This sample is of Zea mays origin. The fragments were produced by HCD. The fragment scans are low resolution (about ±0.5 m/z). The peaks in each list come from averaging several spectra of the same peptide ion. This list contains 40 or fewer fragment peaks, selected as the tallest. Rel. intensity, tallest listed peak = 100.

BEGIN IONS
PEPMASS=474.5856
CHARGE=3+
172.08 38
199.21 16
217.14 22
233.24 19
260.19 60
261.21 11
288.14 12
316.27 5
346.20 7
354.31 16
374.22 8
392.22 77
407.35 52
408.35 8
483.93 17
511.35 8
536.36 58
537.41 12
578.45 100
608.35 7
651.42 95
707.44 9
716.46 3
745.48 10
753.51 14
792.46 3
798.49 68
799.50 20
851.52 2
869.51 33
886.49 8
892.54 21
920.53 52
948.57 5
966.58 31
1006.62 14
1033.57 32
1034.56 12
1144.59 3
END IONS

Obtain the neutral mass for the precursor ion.
The calculation (m/z − 1.00728) × 3 returns 1420.735 Da.

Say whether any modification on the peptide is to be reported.
Modifications to report: none.

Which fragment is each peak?
260.19,y2+
407.35,y3+
536.36,y4+
651.42,y5+
798.49,y6+
869.51,y7+
966.58,y8+
483.93,y8++
886.49,b8+
851.52,y7-H2O+
948.57,y8-H2O+
753.51,b7-H2O+
1144.59,b10-H2O+
408.35,y3+ M+1
537.41,y4+ M+1
799.50,y6+ M+1

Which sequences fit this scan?
* EIGRPAFDEFLK (very high)

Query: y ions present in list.
y2, y3, y4, y5, y6, y7 and y8.

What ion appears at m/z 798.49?
The annotation at m/z 798.49 is y6+, which stands for the last 6 residues (FDEFLK), charge 1+.

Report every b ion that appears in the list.
b8.